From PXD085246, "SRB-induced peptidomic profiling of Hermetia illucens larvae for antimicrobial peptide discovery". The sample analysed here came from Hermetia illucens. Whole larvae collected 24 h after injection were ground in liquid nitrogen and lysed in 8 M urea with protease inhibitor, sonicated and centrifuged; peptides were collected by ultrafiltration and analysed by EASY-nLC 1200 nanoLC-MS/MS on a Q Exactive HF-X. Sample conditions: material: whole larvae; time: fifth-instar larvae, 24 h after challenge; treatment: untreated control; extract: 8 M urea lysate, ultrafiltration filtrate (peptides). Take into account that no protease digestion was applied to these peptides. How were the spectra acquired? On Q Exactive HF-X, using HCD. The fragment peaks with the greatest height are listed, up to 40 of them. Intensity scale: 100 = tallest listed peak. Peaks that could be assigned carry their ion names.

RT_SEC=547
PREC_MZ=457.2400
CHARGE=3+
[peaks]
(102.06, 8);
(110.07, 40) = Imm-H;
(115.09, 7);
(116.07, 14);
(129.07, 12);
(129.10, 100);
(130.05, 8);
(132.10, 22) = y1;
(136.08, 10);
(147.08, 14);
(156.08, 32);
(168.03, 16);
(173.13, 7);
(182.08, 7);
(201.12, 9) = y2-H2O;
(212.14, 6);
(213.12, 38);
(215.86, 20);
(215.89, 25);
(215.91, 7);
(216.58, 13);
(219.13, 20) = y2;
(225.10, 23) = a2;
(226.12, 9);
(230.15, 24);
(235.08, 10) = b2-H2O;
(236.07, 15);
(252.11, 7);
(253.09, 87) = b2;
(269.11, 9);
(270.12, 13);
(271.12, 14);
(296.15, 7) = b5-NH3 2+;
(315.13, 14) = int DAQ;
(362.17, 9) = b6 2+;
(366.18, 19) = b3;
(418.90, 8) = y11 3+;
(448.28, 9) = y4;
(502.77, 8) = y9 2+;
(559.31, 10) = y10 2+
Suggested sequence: DHINKDAQTKSL
Probability: 0.99
Mass error: -1.1 ppm | Explained intensity: 40% | Organism: Hermetia illucens | Neutral mass: 1368.698 Da